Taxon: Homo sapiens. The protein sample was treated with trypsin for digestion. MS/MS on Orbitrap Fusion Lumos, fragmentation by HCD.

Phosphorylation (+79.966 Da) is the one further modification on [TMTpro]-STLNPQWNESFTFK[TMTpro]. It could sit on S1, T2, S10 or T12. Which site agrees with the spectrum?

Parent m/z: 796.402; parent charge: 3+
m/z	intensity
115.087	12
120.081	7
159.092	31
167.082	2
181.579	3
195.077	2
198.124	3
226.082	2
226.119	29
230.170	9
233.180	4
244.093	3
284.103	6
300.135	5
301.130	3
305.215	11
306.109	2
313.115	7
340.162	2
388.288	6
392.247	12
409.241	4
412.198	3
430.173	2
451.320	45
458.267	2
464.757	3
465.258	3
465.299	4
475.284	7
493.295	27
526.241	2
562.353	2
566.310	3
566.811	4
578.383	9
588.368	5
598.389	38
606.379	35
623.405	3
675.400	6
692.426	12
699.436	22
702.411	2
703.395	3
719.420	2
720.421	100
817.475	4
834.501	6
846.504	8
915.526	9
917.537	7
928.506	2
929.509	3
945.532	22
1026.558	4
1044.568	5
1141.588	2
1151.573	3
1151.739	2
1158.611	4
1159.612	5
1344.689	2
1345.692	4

y3 at 699.436 and y4 at 846.504 can be matched with the modification on S10, but not with it on T12. When tested against b2 at 493.295, b3 at 606.379 and b4 at 720.421, the placement at S10 holds and the placement at T2 does not. What is seen for b2 at 493.295, b3 at 606.379 and b4 at 720.421 fits S10 and does not fit S1. It sits on S10: [TMTpro]-STLNPQWNES[Phospho]FTFK[TMTpro].

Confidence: 99%
Peaks accounted for: 451.32 = y1, 598.39 = y2, 699.44 = y3, 846.50 = y4, 392.25 = b1, 493.30 = b2, 606.38 = b3, 720.42 = b4, 817.48 = b5, 945.53 = b6, 915.53 = y5-H3PO4, 458.27 = y5-H3PO4^2, 1044.57 = y6-H3PO4, 1158.61 = y7-H3PO4, 1344.69 = y8-H3PO4, 475.28 = b2-H2O, 588.37 = b3-H2O, 702.41 = b4-H2O, 703.40 = b4-NH3, 928.51 = b6-NH3, 465.30 = a2, 578.38 = a3, 692.43 = a4, 917.54 = a6, 198.12 = internal-PQ-CO, 226.08 = internal-NE-H2O, 226.12 = internal-PQ, 244.09 = internal-NE, 301.13 = internal-WN, 340.16 = internal-NPQ, 412.20 = internal-PQW, 430.17 = internal-WNE, 526.24 = internal-NPQW, 120.08 = imm(F), 159.09 = imm(W), 305.22 = tag ion, 929.51 = b6-NH3+i, 1159.61 = y7-H3PO4+i